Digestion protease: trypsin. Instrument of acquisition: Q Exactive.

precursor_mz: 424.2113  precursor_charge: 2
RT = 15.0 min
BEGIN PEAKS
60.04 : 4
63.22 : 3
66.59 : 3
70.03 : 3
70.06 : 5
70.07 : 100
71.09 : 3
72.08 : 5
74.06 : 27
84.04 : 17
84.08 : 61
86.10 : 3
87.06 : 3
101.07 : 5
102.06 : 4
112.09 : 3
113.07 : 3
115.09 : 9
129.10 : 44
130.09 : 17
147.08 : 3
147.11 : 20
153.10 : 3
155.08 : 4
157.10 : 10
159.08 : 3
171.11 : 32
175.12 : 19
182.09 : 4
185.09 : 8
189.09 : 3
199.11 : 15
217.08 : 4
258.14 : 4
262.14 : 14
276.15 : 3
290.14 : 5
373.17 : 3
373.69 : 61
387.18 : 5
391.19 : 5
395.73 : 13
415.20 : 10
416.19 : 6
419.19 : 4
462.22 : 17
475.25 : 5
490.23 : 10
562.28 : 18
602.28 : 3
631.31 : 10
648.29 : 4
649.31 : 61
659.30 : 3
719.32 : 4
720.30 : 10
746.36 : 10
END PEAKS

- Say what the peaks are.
  147.11 = y1, 276.15 = y2, 475.25 = y4, 562.28 = y5, 649.31 = y6, 746.36 = y7, 373.69 = y7++, 199.11 = b2, 373.17 = b4, 129.10 = y1-H2O, 130.09 = y1-NH3, 387.18 = y3-NH3, 631.31 = y6-H2O, 74.06 = a1, 171.11 = a2, 258.14 = a3, 415.20 = precursor-H2O++, 157.10 = int. PS-CO, 159.08 = int. SA, 185.09 = int. PS, 60.04 = imm(S), 70.07 = imm(P), 84.04 = imm(E-H2O), 84.08 = imm(K-NH3), 101.07 = imm(Q), 102.06 = imm(E)

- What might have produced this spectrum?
  TPSSAQEK
Assignment confidence: near certain, 99%

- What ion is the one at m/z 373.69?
  Peak at m/z 373.69, assigned y7++: the last 7 residues (PSSAQEK), charge 2+.